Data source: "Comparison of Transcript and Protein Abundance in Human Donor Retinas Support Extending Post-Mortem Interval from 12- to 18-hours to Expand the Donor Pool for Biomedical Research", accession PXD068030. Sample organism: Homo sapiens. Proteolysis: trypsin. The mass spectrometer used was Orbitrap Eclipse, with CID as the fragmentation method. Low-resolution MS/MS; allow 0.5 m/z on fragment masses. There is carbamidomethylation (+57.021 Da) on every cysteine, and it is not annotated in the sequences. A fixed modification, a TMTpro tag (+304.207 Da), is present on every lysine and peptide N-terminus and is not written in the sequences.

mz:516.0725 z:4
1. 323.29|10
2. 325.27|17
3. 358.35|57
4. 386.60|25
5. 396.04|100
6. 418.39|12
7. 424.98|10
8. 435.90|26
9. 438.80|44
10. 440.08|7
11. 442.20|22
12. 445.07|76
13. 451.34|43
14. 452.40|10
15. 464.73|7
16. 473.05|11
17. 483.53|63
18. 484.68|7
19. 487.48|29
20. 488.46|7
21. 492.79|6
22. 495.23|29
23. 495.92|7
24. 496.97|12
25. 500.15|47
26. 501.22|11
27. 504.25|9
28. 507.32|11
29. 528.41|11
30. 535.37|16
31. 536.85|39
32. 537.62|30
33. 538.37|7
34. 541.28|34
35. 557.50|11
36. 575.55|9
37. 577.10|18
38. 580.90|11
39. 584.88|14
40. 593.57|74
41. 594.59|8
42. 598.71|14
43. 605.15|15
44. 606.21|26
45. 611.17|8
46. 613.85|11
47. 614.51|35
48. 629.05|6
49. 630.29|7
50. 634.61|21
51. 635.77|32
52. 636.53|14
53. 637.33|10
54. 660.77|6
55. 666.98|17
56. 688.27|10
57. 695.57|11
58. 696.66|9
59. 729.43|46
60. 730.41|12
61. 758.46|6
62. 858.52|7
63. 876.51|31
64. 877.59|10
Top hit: KVHVIFN(deam)YK
Estimated probability: 0.99
Molecular formula: C80[13C]21H160N16[15N]6O22 | Precursor error: +0.2 ppm | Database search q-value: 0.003 | Protein: Calreticulin (CALR, P27797) | Order not shown by the fragments: K1-H3
Matched peaks:
396.04 → b5^3
445.07 → b6^3
593.57 → b5^2
483.53 → b7^3
358.35 → b4^3
729.43 → y3
438.80 → y4^2
451.34 → y1
536.85 → b4^2
614.51 → y2
876.51 → y4
487.48 → b3^2
495.23 → y5^2
666.98 → b6^2
730.41 → y3+i
452.40 → y1+i
877.59 → y4+i